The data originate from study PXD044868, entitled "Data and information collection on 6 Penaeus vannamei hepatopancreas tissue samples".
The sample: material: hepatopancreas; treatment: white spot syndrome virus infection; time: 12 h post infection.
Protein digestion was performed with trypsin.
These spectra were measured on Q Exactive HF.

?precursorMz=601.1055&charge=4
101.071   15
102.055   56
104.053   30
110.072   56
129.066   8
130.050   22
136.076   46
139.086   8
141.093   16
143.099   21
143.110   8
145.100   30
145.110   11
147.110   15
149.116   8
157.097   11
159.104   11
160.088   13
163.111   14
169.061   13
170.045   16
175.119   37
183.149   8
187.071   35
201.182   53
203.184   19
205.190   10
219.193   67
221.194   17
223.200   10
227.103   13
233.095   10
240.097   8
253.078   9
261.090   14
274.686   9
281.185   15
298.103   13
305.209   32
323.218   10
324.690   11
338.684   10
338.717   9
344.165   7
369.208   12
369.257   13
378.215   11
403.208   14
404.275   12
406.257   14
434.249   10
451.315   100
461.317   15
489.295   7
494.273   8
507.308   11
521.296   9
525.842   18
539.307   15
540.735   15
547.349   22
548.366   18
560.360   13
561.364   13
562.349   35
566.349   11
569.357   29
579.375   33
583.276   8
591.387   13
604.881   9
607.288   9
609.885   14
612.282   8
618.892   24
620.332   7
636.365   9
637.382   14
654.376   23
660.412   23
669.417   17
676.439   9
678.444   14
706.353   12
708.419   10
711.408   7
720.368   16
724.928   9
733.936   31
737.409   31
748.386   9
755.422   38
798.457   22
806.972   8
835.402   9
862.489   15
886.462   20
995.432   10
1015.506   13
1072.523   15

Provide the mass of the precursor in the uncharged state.
2400.393 Da, found by subtracting 1.00728 from the m/z and multiplying the difference by 4.

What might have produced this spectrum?
(itraq8)-K(itraq8)AIESVTEEQVQK(itraq8) - very high

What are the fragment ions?
y1 = 451.315; Imm-E = 102.055; y2-NH3 = 562.349; y2 = 579.375; b8^2 = 733.936; b5^2 = 569.357; b6^2 = 618.892; b7-H2O^2 = 660.412; b9^2 = 798.457; b4^2 = 525.842; b7^2 = 669.417; Imm-Q = 101.071; b10^2 = 862.489; b3^2 = 461.317; y3 = 678.444; b6-H2O^2 = 609.885; y2-H2O = 561.364; b1^2 = 369.257; b8-H2O^2 = 724.928